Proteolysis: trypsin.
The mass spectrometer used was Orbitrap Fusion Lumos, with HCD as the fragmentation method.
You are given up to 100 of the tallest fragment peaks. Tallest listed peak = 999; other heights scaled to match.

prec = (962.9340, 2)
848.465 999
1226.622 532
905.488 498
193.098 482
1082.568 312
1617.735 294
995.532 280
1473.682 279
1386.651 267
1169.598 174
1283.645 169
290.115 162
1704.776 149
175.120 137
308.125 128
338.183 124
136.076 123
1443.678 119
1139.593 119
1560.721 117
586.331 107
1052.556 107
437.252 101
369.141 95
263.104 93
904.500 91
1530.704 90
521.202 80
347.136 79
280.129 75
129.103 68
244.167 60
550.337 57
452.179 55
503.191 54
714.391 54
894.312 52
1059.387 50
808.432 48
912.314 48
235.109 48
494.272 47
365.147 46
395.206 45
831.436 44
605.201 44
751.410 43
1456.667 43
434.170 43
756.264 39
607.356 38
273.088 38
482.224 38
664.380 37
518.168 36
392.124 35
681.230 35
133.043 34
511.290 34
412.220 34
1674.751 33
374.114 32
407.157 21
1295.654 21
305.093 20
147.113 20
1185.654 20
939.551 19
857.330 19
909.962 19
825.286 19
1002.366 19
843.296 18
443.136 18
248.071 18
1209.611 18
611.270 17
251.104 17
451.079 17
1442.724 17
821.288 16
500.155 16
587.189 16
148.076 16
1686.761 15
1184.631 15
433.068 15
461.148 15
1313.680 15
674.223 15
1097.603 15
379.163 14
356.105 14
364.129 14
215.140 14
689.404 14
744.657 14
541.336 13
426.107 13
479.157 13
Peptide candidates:
- [+57.0215]-YSGSSC[+57.0215]GSSFPSNLVYR	0.75
- other	0.25
Precursor neutral mass: 1923.853 Da
Peaks accounted for:
- 175.120: y1
- 338.183: y2
- 437.252: y3
- 550.337: y4
- 664.380: y5
- 751.410: y6
- 848.465: y7
- 995.532: y8
- 1082.568: y9
- 1169.598: y10
- 1226.622: y11
- 1386.651: y12
- 1473.682: y13
- 1560.721: y14
- 1617.735: y15
- 1704.776: y16
- 308.125: b2
- 365.147: b3
- 452.179: b4
- 756.264: b7
- 843.296: b8
- 831.436: y7-NH3
- 1456.667: y13-NH3
- 1686.761: y16-H2O
- 290.115: b2-H2O
- 347.136: b3-H2O
- 434.170: b4-H2O
- 521.202: b5-H2O
- 681.230: b6-H2O
- 825.286: b8-H2O
- 912.314: b9-H2O
- 1059.387: b10-H2O
- 193.098: a1
- 280.129: a2
- 235.109: internal-SF
- 248.071: internal-SC[+57.0215]
- 305.093: internal-SC[+57.0215]G
- 379.163: internal-GSSF
- 392.124: internal-GSSC[+57.0215]
- 412.220: internal-PSNL
- 511.290: internal-PSNLV
- 133.043: imm. C(cam)
- 136.076: imm. Y